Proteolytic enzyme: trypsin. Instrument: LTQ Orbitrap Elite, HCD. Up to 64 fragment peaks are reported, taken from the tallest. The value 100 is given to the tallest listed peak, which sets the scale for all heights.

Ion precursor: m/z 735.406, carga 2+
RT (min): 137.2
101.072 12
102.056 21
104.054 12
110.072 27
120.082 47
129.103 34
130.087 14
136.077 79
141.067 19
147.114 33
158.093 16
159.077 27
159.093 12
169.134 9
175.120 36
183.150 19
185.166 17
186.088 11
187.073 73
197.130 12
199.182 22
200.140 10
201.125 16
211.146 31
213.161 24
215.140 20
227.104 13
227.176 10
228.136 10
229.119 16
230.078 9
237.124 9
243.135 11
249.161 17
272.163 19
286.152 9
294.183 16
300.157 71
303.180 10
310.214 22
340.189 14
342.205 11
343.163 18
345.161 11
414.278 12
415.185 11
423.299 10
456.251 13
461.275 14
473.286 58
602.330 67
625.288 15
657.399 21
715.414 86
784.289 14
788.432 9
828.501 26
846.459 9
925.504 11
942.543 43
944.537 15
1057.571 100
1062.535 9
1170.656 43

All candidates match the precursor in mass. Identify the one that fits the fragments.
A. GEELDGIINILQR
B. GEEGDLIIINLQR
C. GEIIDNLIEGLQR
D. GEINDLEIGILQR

The peptide is GEIIDNLIEGLQR (C). The b and y ion matches total 3 for A, 3 for B, 11 for C and 6 for D.

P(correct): 99%
Peak labels:
y1: 175.120
y2: 303.180
y4: 473.286
y5: 602.330
y6: 715.414
y7: 828.501
y8: 942.543
y9: 1057.571
y10: 1170.656
b2: 187.073
b3: 300.157
y1-NH3: 158.093
y2-NH3: 286.152
b6-NH3: 625.288
a2: 159.077
a3: 272.163
int II-CO: 199.182
int NL-CO: 200.140
int ID-CO: 201.125
int EI-CO: 215.140
int II: 227.176
int NL: 228.136
int ID: 229.119
int DN: 230.078
int EI: 243.135
int IID: 342.205
int IDN: 343.163
int IIDN: 456.251
imm. Q: 101.072
imm. E: 102.056